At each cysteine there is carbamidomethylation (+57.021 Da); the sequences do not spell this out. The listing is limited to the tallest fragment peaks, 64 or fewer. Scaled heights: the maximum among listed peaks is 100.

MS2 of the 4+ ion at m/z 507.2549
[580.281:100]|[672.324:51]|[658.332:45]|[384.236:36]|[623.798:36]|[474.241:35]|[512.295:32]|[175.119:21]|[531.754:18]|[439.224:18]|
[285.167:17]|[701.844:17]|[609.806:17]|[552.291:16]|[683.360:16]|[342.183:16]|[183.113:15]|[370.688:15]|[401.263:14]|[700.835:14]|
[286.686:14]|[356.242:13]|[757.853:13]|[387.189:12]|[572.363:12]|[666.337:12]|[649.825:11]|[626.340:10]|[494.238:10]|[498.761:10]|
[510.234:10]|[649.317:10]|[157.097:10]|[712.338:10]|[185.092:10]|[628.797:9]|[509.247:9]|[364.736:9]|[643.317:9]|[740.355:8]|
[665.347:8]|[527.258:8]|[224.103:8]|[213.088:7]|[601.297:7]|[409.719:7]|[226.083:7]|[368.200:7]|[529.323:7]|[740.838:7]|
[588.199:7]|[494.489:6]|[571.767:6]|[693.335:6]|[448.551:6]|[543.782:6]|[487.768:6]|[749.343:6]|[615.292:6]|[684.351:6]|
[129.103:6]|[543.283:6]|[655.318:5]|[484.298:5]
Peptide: RQVQNGPSPDEMDIQRR (very strong)
Modified residues: none | Formula: C81H136N30O29S | Error: +4.7 ppm | Matched intensity: 60% | Bonds covered: 12 of 16 | From protein: Ena/VASP-like protein (EVL, Q9UI08) | Organism: Homo sapiens | Residues the ladder does not order: R1-Q2, M12-D13, I14-R16
Fragment ions:
| m/z | ion |
|---|---|
| 157.097 | int. PS-CO |
| 175.119 | y(1) |
| 185.092 | int. PS |
| 213.088 | int. PD |
| 285.167 | b(2) |
| 286.686 | y(4)++ |
| 342.183 | b(6)++ |
| 356.242 | a(3) |
| 384.236 | b(3) |
| 387.189 | y(9)+++ |
| 409.719 | y(6)++ |
| 448.551 | y(11)+++ |
| 474.241 | y(7)++ |
| 484.298 | a(4) |
| 512.295 | b(4) |
| 531.754 | y(8)++ |
| 571.767 | y(9)-NH3++ |
| 572.363 | y(4) |
| 580.281 | y(9)++ |
| 588.199 | int. PDEMD |
| 623.798 | y(10)++ |
| 626.340 | b(5) |
| 665.347 | b(6)-H2O |
| 666.337 | b(6)-NH3 |
| 672.324 | y(11)++ |
| 683.360 | b(6) |
| 700.835 | y(12)++ |
| 749.343 | y(13)-NH3++ |
| 757.853 | y(13)++ |

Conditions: The sample was prepared from Homo sapiens. The fragments were produced by HCD.